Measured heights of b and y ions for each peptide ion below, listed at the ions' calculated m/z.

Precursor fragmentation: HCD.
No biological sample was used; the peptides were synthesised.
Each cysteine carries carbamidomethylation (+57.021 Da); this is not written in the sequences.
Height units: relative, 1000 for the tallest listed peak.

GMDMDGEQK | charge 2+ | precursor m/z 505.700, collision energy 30
m/z 147.113 (101) <y_1>
m/z 189.069 (230) <b_2>
m/z 275.171 (96) <y_2>
m/z 304.096 (236) <b_3>
m/z 461.235 (206) <y_4>
m/z 477.189 (7) <y_8^2+>
m/z 576.262 (312) <y_5>
m/z 707.303 (302) <y_6>
m/z 822.330 (1000) <y_7>

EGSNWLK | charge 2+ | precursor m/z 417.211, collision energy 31
m/z 147.113 (1000) <y_1>
m/z 187.071 (13) <b_2>
m/z 260.197 (624) <y_2>
m/z 324.179 (25) <y_5^2+>
m/z 446.276 (445) <y_3>
m/z 560.319 (247) <y_4>
m/z 647.351 (227) <y_5>
m/z 704.373 (193) <y_6>

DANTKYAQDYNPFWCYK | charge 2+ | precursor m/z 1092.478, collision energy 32
m/z 147.113 (125) <y_1>
m/z 187.071 (151) <b_2>
m/z 301.114 (242) <b_3>
m/z 310.176 (334) <y_2>
m/z 402.162 (562) <b_4>
m/z 470.207 (876) <y_3>
m/z 530.257 (138) <b_5>
m/z 642.778 (17) <b_11^2+>
m/z 656.286 (598) <y_4>
m/z 691.305 (20) <b_12^2+>
m/z 693.320 (474) <b_6>
m/z 764.357 (240) <b_7>
m/z 803.354 (99) <y_5>
m/z 891.901 (89) <y_13^2+>
m/z 892.416 (286) <b_8>
m/z 900.407 (1000) <y_6>
m/z 942.425 (76) <y_14^2+>
m/z 999.446 (62) <y_15^2+>
m/z 1007.443 (162) <b_9>
m/z 1014.450 (261) <y_7>
m/z 1034.965 (29) <y_16^2+>
m/z 1170.506 (75) <b_10>
m/z 1177.514 (272) <y_8>
m/z 1284.549 (218) <b_11>
m/z 1292.541 (177) <y_9>
m/z 1420.599 (132) <y_10>
m/z 1491.636 (265) <y_11>
m/z 1528.670 (18) <b_13>
m/z 1654.699 (159) <y_12>

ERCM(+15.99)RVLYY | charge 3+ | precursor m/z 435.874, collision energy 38
m/z 182.081 (1000) <y_1>
m/z 286.151 (83) <b_2>
m/z 345.145 (109) <y_2>
m/z 375.163 (924) <b_5^2+>
m/z 424.697 (342) <b_6^2+>
m/z 446.182 (30) <b_3>
m/z 481.239 (274) <b_7^2+>
m/z 562.771 (36) <b_8^2+>
m/z 961.471 (29) <b_7>

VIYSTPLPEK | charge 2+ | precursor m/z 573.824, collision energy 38
m/z 147.113 (108) <y_1>
m/z 213.160 (172) <b_2>
m/z 276.155 (67) <y_2>
m/z 292.176 (16) <y_5^2+>
m/z 373.208 (1000) <y_3>
m/z 376.223 (7) <b_3>
m/z 463.255 (4) <b_4>
m/z 486.292 (56) <y_4>
m/z 583.345 (264) <y_5>
m/z 684.393 (68) <y_6>
m/z 771.425 (111) <y_7>
m/z 934.488 (205) <y_8>
m/z 1047.572 (15) <y_9>

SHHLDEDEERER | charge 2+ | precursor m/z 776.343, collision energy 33
m/z 175.119 (389) <y_1>
m/z 225.098 (521) <b_2>
m/z 362.157 (410) <b_3>
m/z 590.268 (382) <b_5>
m/z 664.297 (1000) <y_10^2+>
m/z 718.348 (427) <y_5>
m/z 834.338 (253) <b_7>
m/z 962.417 (461) <y_7>

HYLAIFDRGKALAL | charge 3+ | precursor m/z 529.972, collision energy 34
m/z 132.102 (564) <y_1>
m/z 203.139 (507) <y_2>
m/z 301.130 (1000) <b_2>
m/z 364.742 (52) <y_7^2+>
m/z 414.214 (168) <b_3>
m/z 485.251 (298) <b_4>
m/z 495.790 (23) <y_9^2+>
m/z 537.280 (23) <b_9^2+>
m/z 552.332 (84) <y_10^2+>
m/z 587.851 (136) <y_11^2+>
m/z 598.335 (150) <b_5>
m/z 601.327 (226) <b_10^2+>
m/z 636.846 (403) <b_11^2+>
m/z 644.393 (266) <y_12^2+>
m/z 693.388 (158) <b_12^2+>
m/z 725.924 (143) <y_13^2+>
m/z 728.478 (32) <y_7>
m/z 728.907 (80) <b_13^2+>
m/z 745.403 (41) <b_6>
m/z 843.505 (43) <y_8>
m/z 990.573 (131) <y_9>
m/z 1103.657 (66) <y_10>
m/z 1174.694 (110) <y_11>

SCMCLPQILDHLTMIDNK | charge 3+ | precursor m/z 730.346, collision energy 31
m/z 131.081 (56) <y_2^2+>
m/z 147.113 (94) <y_1>
m/z 248.070 (853) <b_2>
m/z 261.156 (370) <y_2>
m/z 376.183 (226) <y_3>
m/z 379.110 (136) <b_3>
m/z 486.253 (24) <y_8^2+>
m/z 489.267 (84) <y_4>
m/z 539.141 (76) <b_4>
m/z 543.766 (14) <y_9^2+>
m/z 620.307 (82) <y_5>
m/z 652.225 (24) <b_5>
m/z 656.850 (44) <y_11^2+>
m/z 720.879 (42) <y_12^2+>
m/z 721.355 (151) <y_6>
m/z 769.406 (1000) <y_13^2+>
m/z 825.948 (197) <y_14^2+>
m/z 834.439 (70) <y_7>
m/z 905.963 (177) <y_15^2+>
m/z 971.483 (315) <y_16^2+>
m/z 971.498 (315) <y_8>
m/z 1086.525 (86) <y_9>
m/z 1199.609 (141) <y_10>
m/z 1312.693 (68) <y_11>
m/z 1537.804 (95) <y_13>